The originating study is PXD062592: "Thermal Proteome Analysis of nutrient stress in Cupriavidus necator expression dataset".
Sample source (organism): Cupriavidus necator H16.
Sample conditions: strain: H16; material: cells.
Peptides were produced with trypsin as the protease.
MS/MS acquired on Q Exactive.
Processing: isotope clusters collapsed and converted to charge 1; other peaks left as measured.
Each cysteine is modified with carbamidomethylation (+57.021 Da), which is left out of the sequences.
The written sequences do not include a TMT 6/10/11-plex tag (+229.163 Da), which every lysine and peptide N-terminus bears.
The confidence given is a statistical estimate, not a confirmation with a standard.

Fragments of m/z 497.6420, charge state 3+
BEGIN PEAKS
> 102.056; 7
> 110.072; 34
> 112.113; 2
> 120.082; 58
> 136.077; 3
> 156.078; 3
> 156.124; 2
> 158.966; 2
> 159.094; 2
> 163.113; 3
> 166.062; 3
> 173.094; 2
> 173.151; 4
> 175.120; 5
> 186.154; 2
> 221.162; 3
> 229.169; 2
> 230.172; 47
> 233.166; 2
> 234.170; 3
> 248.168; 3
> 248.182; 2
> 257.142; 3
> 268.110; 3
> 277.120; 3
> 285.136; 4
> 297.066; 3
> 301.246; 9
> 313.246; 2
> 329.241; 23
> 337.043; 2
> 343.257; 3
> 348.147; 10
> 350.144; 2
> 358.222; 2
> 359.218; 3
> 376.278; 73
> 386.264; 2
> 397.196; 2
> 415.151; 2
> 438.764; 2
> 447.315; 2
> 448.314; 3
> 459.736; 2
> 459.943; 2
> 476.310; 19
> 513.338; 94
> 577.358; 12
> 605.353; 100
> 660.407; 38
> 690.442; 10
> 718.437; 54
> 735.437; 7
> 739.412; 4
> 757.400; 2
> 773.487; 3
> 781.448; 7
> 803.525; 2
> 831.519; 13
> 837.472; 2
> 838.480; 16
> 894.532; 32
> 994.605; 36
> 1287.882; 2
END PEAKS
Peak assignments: 376.278: y(1)+ | 513.338: y(2)+ | 660.407: y(3)+ | 773.487: y(4)+ | 329.241: b(1)+ | 476.310: b(2)+ | 605.353: b(3)+ | 718.437: b(4)+ | 831.519: b(5)+ | 301.246: a(1)+ | 448.314: a(2)+ | 577.358: a(3)+ | 690.442: a(4)+ | 803.525: a(5)+ | 257.142: internal FH-CO | 277.120: internal FE | 285.136: internal FH | 102.056: E immonium | 110.072: H immonium | 120.082: F immonium | 230.172: whole tag
Potential peptides:
1) VFEIIFHK (99%)
Chemical formula: C68[13C]8H117N13[15N]2O15
Cleavages seen: 7 of 7
Neutral mass: 1489.904 Da
Residues whose order the peaks leave open: none